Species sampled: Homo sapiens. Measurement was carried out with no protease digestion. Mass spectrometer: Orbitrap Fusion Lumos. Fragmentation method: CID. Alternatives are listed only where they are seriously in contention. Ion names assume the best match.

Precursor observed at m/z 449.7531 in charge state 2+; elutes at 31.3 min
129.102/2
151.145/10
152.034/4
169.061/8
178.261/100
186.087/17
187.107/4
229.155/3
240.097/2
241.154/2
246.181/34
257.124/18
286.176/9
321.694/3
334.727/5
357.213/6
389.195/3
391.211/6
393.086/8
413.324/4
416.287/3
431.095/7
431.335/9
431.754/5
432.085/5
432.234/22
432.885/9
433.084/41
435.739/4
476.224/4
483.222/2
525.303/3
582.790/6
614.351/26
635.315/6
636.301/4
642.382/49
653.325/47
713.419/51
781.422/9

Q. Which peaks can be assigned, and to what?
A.
b2-NH3: 169.061
b2: 186.087
y2-NH3: 229.155
b3-NH3: 240.097
y2: 246.181
b3: 257.124
y6++: 321.694
y7++: 357.213
b8++: 391.211
y4: 416.287
b5: 483.222
int PEGLK: 525.303
b7-H2O: 635.315
b7-NH3: 636.301
y6: 642.382
b7: 653.325
y7: 713.419
b8: 781.422

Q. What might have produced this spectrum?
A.
* GQAPEGLKV: confident, 99%

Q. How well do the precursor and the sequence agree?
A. By calculation the m/z is 449.7533, which means an error of -0.4 ppm.

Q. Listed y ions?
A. y2, y4, y6 and y7.

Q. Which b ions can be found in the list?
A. b2, b3, b5, b7 and b8.